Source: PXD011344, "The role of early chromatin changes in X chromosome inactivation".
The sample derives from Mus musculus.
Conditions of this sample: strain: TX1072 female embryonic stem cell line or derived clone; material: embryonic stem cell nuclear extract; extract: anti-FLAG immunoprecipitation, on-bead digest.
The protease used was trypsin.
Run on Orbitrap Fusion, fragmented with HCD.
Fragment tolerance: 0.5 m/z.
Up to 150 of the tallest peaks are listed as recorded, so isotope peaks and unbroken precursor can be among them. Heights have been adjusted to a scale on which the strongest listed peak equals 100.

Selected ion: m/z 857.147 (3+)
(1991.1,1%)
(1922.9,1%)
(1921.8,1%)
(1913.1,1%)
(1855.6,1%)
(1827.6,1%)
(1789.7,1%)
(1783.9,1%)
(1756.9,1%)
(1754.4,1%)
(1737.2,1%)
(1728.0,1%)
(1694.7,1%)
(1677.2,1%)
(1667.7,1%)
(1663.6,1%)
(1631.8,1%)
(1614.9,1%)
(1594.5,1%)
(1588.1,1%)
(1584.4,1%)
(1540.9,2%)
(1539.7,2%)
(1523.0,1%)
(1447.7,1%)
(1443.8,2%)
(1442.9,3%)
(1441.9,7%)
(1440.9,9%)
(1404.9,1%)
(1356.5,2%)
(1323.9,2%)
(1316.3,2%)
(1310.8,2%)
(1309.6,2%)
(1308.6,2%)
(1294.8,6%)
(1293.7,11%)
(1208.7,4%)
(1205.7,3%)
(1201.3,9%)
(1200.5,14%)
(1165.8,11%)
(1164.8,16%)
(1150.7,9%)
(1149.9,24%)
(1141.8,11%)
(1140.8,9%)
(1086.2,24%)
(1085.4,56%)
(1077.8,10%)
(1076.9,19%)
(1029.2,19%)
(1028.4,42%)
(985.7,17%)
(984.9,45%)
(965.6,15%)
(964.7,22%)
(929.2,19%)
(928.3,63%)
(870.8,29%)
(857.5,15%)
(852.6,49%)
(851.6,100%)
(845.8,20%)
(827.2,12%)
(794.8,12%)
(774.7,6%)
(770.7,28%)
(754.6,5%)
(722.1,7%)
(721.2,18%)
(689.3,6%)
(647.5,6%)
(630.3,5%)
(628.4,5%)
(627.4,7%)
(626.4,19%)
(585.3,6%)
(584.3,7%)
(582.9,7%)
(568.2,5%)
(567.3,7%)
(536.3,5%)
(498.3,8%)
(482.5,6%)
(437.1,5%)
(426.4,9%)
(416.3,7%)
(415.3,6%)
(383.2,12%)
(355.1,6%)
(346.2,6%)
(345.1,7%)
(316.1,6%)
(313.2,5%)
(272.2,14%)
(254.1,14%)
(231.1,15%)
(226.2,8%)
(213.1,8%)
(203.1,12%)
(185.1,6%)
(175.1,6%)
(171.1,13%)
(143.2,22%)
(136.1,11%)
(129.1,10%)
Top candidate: GLTENSLDSLVFESLIPKPILQR
Confidence in the match: 0.99
Bond coverage: 18 of 22
Protein match: Neuron navigator 2 (Nav2, V9GXT3)
Location: 2003-2025
Precursor neutral mass: 2568.419 Da
Stretches of unproven order: G1-L2, S14-L15, P19-I20, L21-Q22
Peak annotations: 175.1 y1 | 416.3 y3 | 626.4 y5 | 754.6 y6 | 851.6 y7 | 964.7 y8 | 1164.8 y10 | 582.9 y10 2+ | 1293.7 y11 | 647.5 y11 2+ | 1440.9 y12 | 721.2 y12 2+ | 770.7 y13 2+ | 827.2 y14 2+ | 870.8 y15 2+ | 928.3 y16 2+ | 984.9 y17 2+ | 1028.4 y18 2+ | 1085.4 y19 2+ | 1149.9 y20 2+ | 1200.5 y21 2+ | 171.1 b2 | 272.2 b3 | 1140.8 y20-H2O 2+ | 254.1 b3-H2O | 383.2 b4-H2O | 498.3 b5-NH3 | 584.3 b6-H2O | 143.2 a2 | 627.4 y5 13C | 852.6 y7 13C | 965.6 y8 13C | 1165.8 y10 13C | 1294.8 y11 13C | 1441.9 y12 13C